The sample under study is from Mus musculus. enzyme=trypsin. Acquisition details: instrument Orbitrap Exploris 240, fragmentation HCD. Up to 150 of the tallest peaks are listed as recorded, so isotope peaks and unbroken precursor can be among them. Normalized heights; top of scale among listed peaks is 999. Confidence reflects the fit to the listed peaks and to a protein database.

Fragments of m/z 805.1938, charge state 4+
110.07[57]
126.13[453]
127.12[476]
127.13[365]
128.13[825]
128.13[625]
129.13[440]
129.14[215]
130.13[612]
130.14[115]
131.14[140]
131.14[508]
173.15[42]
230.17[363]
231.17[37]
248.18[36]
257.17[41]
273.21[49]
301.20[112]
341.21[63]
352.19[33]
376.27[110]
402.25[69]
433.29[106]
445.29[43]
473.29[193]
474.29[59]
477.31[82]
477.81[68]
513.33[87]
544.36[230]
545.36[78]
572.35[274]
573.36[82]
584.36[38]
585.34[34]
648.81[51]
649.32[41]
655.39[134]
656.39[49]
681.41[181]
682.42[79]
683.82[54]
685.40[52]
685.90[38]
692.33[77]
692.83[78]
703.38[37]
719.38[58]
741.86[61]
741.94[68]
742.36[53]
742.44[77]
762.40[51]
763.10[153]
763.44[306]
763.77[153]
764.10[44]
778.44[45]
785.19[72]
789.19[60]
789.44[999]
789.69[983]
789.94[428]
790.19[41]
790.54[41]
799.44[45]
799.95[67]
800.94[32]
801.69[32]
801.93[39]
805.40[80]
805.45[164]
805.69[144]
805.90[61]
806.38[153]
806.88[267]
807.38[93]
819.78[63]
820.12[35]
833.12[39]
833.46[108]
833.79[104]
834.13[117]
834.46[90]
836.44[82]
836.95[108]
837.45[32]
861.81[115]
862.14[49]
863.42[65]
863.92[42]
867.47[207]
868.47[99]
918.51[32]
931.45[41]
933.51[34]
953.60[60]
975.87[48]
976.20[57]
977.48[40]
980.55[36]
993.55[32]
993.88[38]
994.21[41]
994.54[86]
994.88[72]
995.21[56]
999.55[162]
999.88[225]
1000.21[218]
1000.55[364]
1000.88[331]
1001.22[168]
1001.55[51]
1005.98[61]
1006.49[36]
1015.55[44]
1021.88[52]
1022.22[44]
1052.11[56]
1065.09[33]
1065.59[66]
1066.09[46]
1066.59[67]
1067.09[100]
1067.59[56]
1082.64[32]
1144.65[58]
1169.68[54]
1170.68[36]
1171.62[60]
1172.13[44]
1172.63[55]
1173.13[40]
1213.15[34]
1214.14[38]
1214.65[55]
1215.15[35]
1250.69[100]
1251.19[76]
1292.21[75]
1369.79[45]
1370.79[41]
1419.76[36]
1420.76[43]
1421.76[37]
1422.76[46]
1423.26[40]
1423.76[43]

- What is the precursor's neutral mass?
  The neutral mass is 3216.746 Da, from (m/z − 1.00728) × 4.

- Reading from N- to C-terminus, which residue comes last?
  It is lysine (K).

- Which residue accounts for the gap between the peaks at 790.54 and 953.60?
  Difference 163.06, in line with tyrosine (Y) (residue mass 163.06).

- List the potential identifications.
  [+229.1629]-ATAVM[+15.9949]PDGQFK[+229.1629]DISLSEYK[+229.1629]GK[+229.1629], probability 0.99

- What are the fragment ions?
  126.13: reporter ion; 127.12: reporter ion; 127.13: reporter ion; 128.13: reporter ion; 128.13: reporter ion; 129.13: reporter ion; 129.14: reporter ion; 130.13: reporter ion; 130.14: reporter ion; 131.14: reporter ion; 131.14: reporter ion; 230.17: tag ion; 231.17: tag ion M+1; 273.21: a1; 301.20: b1; 376.27: y1; 402.25: b2; 433.29: y2; 445.29: a3; 473.29: b3; 474.29: b3 M+1; 477.31: y4^2; 477.81: y4^2 M+1; 544.36: a4; 545.36: a4 M+1; 572.35: b4; 573.36: b4 M+1; 585.34: y6^2; 655.39: b5-CH4SO; 656.39: b5-CH4SO M+1; 685.40: y8^2; 685.90: y8^2 M+1; 719.38: b5; 741.94: y9^2; 742.44: y9^2 M+1; 763.10: y14^3; 763.44: y14^3 M+1; 763.77: y14^3 M+2; 764.10: y14^3 M+3; 789.19: parent-CH4SO^4; 790.54: y3; 799.44: y10^2; 799.95: y10^2 M+1; 800.94: parent-NH3^4; 801.93: b11-H2O^2; 867.47: b7-CH4SO; 868.47: b7-CH4SO M+1; 931.45: b7; 953.60: y4; 1082.64: y5; 1169.68: y6; 1170.68: y6 M+1; 1369.79: y8; 1370.79: y8 M+1

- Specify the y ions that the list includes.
  y1, y2, y3, y4, y5, y6, y8, y9, y10 and y14.

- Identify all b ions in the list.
  b1, b2, b3, b4, b5 and b7.

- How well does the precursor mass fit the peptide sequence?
  Expected m/z 805.2042; deviation -12.9 ppm.